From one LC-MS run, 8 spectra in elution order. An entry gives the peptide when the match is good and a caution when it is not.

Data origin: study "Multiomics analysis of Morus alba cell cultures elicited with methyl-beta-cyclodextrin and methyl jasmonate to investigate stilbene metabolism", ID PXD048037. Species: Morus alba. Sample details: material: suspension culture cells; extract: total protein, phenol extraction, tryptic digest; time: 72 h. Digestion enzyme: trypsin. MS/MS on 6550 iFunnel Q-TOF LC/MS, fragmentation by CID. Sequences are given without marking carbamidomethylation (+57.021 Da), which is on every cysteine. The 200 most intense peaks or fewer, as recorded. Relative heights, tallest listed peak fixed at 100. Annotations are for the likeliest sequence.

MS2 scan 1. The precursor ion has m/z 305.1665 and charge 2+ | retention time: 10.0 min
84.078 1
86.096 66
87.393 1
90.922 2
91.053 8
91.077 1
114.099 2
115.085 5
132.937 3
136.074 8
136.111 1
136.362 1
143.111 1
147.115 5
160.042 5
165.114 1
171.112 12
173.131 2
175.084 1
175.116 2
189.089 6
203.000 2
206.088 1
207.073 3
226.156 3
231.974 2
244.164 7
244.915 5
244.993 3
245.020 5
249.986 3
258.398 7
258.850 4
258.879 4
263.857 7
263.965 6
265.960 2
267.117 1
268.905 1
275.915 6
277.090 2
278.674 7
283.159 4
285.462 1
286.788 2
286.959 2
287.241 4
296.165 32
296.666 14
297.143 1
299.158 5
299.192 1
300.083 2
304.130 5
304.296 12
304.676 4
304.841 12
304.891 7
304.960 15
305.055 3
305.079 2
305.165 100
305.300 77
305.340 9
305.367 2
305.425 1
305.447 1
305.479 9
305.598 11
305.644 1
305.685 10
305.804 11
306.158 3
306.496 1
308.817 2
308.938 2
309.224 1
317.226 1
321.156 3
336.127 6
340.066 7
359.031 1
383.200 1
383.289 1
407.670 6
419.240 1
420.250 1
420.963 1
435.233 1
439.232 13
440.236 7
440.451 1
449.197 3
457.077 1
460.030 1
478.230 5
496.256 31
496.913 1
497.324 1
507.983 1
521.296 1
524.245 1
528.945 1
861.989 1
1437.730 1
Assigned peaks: -
Peptide candidates: unassigned
Observed mass: 608.318 Da

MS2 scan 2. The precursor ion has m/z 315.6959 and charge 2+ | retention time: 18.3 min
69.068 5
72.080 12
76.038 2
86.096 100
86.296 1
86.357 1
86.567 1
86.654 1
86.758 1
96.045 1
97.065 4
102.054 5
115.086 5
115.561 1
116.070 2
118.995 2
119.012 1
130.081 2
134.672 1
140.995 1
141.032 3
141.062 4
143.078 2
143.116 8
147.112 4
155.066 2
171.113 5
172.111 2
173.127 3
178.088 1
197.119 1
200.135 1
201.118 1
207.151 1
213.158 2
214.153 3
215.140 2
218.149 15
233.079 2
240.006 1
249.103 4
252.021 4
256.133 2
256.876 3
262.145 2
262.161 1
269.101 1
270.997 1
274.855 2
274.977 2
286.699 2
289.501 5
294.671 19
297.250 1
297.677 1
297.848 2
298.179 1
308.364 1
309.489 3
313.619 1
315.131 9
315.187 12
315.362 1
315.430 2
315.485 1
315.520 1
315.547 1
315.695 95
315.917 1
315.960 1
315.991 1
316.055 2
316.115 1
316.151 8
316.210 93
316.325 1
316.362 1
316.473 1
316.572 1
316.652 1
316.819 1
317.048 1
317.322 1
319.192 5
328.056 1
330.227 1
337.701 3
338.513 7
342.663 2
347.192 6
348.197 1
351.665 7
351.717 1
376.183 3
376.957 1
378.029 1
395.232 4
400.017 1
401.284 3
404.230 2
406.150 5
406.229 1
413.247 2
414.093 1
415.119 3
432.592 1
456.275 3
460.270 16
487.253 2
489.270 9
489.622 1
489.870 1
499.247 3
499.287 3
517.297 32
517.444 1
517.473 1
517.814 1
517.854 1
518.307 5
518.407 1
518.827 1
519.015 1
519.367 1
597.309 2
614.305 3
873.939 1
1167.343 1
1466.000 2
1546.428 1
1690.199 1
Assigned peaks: -
Peptide candidates: no reliable match
Observed mass: 629.377 Da

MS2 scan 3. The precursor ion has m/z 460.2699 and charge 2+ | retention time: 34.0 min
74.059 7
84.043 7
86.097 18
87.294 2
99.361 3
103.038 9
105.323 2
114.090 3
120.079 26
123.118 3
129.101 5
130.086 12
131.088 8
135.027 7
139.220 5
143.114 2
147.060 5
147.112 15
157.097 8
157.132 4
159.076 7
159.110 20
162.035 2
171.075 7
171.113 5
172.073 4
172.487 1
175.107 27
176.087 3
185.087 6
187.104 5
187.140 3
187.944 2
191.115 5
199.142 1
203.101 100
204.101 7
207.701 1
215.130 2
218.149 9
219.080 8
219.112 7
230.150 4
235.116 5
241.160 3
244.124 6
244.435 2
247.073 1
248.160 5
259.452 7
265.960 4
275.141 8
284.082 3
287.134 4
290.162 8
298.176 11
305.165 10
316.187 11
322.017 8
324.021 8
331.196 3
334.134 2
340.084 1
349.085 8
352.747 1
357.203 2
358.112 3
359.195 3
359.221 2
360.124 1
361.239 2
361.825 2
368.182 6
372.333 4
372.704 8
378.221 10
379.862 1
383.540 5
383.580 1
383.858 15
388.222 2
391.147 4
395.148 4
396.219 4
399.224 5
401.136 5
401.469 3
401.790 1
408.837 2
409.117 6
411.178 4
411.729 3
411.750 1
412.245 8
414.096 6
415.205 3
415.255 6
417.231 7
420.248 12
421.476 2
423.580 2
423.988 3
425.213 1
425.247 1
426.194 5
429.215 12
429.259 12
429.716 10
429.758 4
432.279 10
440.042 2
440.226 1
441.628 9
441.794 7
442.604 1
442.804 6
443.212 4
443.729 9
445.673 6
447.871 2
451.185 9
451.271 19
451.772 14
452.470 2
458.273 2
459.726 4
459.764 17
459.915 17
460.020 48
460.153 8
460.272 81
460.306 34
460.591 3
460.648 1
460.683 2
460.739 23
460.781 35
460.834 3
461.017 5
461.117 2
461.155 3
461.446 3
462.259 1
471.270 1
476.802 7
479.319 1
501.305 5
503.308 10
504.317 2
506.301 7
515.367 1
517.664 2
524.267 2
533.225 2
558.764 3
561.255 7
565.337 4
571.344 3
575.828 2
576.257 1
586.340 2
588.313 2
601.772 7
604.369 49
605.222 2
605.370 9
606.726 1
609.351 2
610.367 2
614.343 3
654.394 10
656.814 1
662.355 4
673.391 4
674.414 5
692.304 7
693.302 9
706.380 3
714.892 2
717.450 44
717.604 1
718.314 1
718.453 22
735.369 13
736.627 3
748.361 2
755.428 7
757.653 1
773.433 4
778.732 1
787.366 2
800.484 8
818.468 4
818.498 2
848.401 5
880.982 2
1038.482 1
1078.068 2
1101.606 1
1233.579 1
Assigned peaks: -
Peptide candidates: no reliable match
Observed mass: 918.525 Da

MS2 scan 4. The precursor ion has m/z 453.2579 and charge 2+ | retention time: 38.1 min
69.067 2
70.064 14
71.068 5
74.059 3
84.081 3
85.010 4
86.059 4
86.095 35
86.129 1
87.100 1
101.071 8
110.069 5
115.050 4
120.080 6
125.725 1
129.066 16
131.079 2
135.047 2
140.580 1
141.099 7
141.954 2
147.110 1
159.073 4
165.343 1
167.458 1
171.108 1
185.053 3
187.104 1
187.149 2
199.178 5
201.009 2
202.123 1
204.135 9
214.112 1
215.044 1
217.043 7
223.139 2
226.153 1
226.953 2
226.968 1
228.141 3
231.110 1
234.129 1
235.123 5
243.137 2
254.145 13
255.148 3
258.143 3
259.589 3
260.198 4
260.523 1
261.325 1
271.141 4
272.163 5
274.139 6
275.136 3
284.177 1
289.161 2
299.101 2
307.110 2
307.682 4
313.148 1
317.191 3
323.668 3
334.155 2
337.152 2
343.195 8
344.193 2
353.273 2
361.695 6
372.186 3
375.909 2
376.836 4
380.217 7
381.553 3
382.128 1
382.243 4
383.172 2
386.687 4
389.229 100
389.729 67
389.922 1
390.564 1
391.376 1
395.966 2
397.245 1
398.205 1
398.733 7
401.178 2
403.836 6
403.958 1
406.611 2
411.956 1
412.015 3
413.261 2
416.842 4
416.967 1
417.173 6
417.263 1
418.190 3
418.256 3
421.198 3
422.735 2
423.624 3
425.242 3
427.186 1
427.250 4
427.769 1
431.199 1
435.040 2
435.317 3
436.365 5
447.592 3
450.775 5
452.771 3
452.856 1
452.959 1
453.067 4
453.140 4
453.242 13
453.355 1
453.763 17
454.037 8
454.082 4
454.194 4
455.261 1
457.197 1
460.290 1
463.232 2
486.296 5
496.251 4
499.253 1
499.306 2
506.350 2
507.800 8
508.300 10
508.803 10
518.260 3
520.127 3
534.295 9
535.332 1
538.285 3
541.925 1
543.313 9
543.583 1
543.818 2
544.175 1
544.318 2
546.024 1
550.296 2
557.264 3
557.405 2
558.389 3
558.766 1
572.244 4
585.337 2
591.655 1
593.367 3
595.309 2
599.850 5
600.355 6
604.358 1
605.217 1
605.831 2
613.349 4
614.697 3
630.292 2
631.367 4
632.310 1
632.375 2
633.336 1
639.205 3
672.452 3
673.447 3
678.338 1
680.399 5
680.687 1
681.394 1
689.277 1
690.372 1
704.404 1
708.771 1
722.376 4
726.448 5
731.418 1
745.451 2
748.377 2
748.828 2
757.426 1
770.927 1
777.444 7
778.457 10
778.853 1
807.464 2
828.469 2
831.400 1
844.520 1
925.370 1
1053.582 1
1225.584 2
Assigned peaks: 260.198: y2, 593.367: y5, 680.399: y6, 389.229: y7++, 129.066: b2, 313.148: b4, 499.253: b6, 101.071: a2, 274.139: int. SSV, 518.260: int. PSSVF, 70.064: imm(P), 84.081: imm(K-NH3), 86.095: imm(L/I), 120.080: imm(F), 87.100: imm(L/I) M+1, 389.729: y7++ M+1
Peptide candidates:
#1 GAPSSVFIK	35%
#2 other	65%
Observed mass: 904.501 Da

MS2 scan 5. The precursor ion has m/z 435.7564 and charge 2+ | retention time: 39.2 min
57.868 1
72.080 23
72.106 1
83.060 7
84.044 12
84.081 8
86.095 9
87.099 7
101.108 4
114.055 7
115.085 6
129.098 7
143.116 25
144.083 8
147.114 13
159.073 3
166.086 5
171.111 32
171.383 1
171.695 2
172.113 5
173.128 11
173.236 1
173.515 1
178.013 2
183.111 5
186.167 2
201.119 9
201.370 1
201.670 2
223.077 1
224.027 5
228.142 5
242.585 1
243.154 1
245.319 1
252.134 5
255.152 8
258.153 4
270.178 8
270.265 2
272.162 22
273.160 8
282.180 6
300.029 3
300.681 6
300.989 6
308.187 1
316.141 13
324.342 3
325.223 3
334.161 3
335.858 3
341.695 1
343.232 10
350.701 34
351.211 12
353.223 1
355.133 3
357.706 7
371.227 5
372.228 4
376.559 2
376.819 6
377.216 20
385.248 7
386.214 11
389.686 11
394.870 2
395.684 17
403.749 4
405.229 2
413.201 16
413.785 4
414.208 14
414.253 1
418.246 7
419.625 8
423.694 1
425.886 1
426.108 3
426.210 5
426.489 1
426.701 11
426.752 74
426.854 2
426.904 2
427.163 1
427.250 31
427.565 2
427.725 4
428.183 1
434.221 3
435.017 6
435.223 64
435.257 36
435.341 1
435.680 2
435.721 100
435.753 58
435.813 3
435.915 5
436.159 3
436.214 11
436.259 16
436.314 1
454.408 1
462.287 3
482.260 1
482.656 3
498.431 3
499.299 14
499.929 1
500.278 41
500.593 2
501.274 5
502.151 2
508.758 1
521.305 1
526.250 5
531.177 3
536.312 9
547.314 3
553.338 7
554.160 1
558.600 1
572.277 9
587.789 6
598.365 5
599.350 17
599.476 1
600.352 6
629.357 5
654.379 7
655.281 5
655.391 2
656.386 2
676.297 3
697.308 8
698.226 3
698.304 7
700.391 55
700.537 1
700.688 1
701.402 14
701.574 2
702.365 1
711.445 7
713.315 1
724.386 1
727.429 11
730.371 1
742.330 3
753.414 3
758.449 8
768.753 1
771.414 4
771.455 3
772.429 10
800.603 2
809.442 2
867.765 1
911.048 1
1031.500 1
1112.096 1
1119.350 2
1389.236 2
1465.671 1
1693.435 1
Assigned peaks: -
Peptide candidates: no reliable match
Observed mass: 869.498 Da

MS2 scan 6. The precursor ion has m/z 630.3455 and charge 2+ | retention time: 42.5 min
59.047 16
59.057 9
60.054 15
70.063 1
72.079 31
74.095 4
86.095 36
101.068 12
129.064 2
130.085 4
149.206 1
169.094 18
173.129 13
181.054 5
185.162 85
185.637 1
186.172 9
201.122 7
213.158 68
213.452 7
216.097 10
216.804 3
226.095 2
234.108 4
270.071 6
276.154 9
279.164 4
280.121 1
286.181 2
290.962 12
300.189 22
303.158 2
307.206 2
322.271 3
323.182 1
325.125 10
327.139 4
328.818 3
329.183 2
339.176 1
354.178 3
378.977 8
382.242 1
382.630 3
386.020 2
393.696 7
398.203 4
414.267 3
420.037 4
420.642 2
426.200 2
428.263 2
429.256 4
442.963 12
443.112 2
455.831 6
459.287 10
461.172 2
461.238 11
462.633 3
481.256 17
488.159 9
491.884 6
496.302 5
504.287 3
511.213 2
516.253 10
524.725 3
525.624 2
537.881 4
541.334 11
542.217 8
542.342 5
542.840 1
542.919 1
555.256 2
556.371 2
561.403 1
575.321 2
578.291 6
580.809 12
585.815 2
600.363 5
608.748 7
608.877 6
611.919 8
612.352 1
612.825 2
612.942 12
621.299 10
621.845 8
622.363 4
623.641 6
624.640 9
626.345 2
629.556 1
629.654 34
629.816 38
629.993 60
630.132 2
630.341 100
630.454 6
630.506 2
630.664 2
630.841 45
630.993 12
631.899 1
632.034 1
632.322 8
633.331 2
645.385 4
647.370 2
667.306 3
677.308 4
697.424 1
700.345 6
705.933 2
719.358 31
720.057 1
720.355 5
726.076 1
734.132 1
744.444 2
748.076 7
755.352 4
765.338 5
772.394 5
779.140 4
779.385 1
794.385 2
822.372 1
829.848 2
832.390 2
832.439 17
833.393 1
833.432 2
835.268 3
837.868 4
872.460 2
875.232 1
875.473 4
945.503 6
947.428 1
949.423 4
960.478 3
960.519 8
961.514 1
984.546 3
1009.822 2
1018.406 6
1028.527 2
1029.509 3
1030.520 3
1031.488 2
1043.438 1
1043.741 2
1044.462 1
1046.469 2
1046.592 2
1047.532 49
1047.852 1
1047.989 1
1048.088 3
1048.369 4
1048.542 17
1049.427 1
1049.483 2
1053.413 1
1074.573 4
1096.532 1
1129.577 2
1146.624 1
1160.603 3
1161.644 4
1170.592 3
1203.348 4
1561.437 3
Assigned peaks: 719.358: y6, 832.439: y7, 960.519: y8, 1047.532: y9, 1160.603: y10, 580.809: y10++, 213.158: b2, 300.189: b3, 541.334: b5, 1029.509: y9-H2O, 1030.520: y9-NH3, 185.162: a2, 630.341: parent++, 173.129: int. IS-CO, 201.122: int. IS, 216.097: int. SQ, 72.079: imm(V), 86.095: imm(L/I), 101.068: imm(Q), 542.342: b5 M+1, 720.355: y6 M+1, 961.514: y8 M+1
Peptide candidates:
#1 VISQIINESTR	55%
#2 other	45%
Observed mass: 1258.676 Da

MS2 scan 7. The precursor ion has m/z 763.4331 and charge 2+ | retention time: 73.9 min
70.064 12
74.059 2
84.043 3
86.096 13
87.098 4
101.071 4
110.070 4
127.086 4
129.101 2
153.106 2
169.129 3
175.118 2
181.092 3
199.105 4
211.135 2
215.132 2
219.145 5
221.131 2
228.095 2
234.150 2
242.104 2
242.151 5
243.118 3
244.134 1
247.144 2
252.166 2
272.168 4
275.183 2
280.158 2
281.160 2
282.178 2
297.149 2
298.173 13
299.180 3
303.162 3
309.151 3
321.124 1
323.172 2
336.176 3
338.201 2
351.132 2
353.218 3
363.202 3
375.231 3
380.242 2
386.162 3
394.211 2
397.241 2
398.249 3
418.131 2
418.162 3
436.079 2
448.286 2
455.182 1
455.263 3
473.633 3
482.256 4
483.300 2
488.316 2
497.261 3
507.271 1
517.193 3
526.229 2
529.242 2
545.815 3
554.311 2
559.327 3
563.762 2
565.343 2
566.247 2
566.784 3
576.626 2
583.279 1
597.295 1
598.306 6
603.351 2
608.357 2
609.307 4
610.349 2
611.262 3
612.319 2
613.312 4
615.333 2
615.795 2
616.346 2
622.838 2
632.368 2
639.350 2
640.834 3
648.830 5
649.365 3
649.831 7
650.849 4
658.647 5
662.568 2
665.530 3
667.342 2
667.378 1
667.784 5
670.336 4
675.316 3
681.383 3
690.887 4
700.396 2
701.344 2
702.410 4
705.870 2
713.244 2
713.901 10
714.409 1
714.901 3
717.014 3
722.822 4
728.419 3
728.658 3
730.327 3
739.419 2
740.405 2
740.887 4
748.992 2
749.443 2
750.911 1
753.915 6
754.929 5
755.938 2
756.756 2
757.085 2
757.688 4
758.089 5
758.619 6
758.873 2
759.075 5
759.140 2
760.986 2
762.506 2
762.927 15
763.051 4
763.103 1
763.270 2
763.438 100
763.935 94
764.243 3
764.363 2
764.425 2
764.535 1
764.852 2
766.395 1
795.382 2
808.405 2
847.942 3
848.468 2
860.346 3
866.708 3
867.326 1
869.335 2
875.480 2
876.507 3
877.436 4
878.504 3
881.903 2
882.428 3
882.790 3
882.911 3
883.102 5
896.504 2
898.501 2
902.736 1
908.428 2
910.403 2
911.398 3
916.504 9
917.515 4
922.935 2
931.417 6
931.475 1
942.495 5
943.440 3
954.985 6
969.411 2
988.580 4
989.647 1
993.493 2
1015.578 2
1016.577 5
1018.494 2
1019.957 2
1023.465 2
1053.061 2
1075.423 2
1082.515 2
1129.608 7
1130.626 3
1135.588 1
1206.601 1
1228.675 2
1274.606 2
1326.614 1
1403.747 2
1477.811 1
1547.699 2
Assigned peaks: -
Peptide candidates: no confident match
Observed mass: 1524.852 Da

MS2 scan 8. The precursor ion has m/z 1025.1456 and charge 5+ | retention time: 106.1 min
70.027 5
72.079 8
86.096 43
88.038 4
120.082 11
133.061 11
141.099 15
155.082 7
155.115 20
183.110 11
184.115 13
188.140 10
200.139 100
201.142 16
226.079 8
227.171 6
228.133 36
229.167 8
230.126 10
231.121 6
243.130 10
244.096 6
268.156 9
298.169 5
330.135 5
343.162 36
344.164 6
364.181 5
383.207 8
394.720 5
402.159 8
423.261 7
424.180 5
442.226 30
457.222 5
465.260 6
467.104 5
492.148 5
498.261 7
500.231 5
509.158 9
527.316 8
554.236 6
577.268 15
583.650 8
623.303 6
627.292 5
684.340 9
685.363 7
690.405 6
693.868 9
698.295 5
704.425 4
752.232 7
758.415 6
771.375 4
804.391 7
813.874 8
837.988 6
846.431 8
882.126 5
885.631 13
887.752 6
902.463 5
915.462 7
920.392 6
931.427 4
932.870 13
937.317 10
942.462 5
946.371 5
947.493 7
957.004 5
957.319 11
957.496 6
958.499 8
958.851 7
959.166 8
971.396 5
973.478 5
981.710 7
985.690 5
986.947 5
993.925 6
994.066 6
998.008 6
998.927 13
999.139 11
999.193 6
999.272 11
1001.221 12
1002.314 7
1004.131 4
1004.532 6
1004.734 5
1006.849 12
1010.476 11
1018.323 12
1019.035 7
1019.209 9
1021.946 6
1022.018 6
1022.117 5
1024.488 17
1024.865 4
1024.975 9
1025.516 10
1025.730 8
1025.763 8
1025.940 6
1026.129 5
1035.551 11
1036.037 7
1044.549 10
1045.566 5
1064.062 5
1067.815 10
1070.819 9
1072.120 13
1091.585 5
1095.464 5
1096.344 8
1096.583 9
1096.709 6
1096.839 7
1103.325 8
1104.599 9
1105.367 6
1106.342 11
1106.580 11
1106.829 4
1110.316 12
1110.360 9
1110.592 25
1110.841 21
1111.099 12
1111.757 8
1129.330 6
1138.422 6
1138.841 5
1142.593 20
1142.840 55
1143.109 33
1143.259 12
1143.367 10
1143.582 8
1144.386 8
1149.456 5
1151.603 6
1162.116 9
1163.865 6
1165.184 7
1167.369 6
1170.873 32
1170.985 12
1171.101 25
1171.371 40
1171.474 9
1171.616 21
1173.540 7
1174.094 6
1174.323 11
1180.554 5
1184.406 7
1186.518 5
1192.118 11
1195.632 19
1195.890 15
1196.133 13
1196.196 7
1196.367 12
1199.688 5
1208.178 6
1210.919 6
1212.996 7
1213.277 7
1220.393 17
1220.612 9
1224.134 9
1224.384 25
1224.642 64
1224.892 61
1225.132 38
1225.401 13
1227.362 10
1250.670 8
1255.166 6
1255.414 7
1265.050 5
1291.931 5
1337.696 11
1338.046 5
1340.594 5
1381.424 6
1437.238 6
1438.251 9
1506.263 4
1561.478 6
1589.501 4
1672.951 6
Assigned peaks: -
Peptide candidates: unidentified
Observed mass: 5120.692 Da